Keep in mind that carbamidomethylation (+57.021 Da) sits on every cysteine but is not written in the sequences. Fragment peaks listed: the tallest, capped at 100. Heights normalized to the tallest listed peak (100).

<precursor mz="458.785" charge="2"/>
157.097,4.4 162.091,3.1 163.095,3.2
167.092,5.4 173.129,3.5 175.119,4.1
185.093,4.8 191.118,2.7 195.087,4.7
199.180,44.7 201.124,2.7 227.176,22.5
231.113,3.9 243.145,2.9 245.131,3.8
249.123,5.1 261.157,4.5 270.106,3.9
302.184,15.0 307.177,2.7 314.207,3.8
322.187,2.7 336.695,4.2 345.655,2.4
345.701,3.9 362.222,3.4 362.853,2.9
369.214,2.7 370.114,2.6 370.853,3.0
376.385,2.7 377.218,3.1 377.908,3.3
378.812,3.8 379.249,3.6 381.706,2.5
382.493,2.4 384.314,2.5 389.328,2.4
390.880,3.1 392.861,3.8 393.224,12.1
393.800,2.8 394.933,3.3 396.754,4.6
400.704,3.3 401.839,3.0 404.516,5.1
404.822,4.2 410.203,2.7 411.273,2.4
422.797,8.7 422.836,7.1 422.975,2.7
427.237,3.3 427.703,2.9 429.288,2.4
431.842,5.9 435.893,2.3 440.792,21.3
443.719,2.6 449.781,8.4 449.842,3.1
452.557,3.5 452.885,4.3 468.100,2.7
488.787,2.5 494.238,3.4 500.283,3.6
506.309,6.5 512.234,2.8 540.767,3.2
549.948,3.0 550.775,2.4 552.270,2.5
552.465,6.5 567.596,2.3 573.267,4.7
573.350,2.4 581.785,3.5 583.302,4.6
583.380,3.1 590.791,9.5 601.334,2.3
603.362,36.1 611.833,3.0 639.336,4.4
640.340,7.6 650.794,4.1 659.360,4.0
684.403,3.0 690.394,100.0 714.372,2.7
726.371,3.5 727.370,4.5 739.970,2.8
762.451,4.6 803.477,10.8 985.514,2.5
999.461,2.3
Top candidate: LLSPLAFR, probability 99%
Monoisotopic mass: 915.5542 Da
Bond coverage: 7 of 7
Measured neutral mass: 915.555 Da
Residues the ladder does not order: none
Ion assignments:
- int. SP-CO, 157.097
- int. LS-CO, 173.129
- y1, 175.119
- int. SP, 185.093
- a2, 199.180
- int. LS, 201.124
- b2, 227.176
- y5++, 302.184
- b3, 314.207
- y2, 322.187
- y6-H2O++, 336.695
- y6++, 345.701
- int. SPLA, 369.214
- y3, 393.224
- precursor-H2O++, 449.781
- y4, 506.309
- y5, 603.362
- y6, 690.394
- y7, 803.477
Probably co-isolated: GKGGSIIAAVFLNK (3+), giving b3 243.145, y2 261.157, b6 500.283, b8 684.403, y7 762.451

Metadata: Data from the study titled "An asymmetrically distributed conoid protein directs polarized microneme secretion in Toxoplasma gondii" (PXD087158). The biological material was derived from Toxoplasma gondii ME49. Conditions of this sample: extract: streptavidin enrichment of biotinylated proteins, in-gel tryptic digest. Protein cleavage by trypsin.